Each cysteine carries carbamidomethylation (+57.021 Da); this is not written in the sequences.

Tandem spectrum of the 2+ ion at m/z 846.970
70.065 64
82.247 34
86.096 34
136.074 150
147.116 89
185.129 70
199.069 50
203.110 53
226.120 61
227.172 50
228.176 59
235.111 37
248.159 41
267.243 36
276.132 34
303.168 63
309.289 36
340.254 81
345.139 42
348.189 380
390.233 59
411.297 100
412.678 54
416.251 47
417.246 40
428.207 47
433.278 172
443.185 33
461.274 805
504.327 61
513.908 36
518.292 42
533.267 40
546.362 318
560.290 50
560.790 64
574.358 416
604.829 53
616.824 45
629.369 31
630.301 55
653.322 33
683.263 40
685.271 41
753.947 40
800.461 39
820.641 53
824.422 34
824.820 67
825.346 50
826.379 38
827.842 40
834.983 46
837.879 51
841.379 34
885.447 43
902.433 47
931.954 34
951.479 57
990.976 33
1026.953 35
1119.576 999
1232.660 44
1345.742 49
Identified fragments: [(1119.58, "y13"), (461.27, "b4"), (574.36, "b5"), (348.19, "b3"), (546.36, "a5"), (433.28, "a4"), (136.07, "immonium Y"), (147.12, "y1"), (185.13, "b2"), (70.07, "immonium P"), (560.79, "y13^2 iso1"), (226.12, "int. PAG"), (951.48, "y11"), (560.29, "y13^2"), (1345.74, "y15"), (616.82, "y14^2"), (1232.66, "y14"), (518.29, "y6"), (417.25, "y5"), (86.10, "immonium L/I")]
Suggested sequence: LAYLIPAGASFATGAAAK
Estimated probability: 90%
Modified residues: none | Theoretical neutral mass: 1691.9247 Da | Neutral mass: 1691.925 Da | Residues whose order the peaks leave open: L1-A2, P6-A7, G8-A12, G14-A17

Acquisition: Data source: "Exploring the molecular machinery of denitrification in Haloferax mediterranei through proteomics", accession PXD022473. Sample origin: Haloferax mediterranei ATCC 33500. Digestion was done with trypsin. Acquired with CID fragmentation.